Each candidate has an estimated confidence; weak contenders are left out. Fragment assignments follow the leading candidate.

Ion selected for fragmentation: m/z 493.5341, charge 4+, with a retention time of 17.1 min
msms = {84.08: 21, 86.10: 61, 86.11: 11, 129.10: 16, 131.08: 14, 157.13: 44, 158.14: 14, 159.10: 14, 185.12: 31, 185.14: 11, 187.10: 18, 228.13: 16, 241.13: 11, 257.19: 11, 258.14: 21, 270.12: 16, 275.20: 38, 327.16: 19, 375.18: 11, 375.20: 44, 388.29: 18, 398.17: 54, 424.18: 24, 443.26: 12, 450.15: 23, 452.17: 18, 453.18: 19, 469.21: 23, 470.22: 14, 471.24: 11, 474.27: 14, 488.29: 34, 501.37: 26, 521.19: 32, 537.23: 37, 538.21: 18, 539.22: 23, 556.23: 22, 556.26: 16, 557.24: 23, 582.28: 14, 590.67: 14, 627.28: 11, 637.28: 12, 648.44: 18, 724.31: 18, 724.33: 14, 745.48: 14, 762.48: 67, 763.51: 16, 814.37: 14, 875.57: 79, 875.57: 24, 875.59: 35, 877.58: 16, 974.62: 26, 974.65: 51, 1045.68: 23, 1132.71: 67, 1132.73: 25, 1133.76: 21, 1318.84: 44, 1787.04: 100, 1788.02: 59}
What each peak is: 275.20 [y2], 388.29 [y3], 501.37 [y4], 648.44 [y5], 762.48 [y6], 875.57 [y7], 974.65 [y8], 1045.68 [y9], 1132.71 [y10], 1318.84 [y12], 1787.04 [y17], 582.28 [b6], 257.19 [y2-H2O], 745.48 [y6-NH3], 157.13 [a2], 258.14 [int ASV], 375.20 [int LNF], 398.17 [int PGNE], 469.21 [int PGNEA], 474.27 [int VLNF], 488.29 [int LNFL], 556.23 [int PGNEAS], 84.08 [immonium K-NH3], 86.10 [immonium L/I], 470.22 [int PGNEA 13C], 1788.02 [y17 13C]
Top hit: AIPGNEASVSAVLNFLIKK
Certainty: high
Formula: C90H151N23O26
Theoretical neutral mass: 1970.1201 Da
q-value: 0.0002
Precursor neutral mass: 1970.107 Da

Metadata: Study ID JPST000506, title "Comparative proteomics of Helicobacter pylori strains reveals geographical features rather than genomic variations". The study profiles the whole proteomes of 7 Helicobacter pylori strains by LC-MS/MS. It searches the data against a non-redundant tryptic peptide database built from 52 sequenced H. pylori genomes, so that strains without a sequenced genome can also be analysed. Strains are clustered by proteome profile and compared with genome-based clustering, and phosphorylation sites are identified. Experimental condition: organism: Helicobacter pylori. enzyme=trypsin.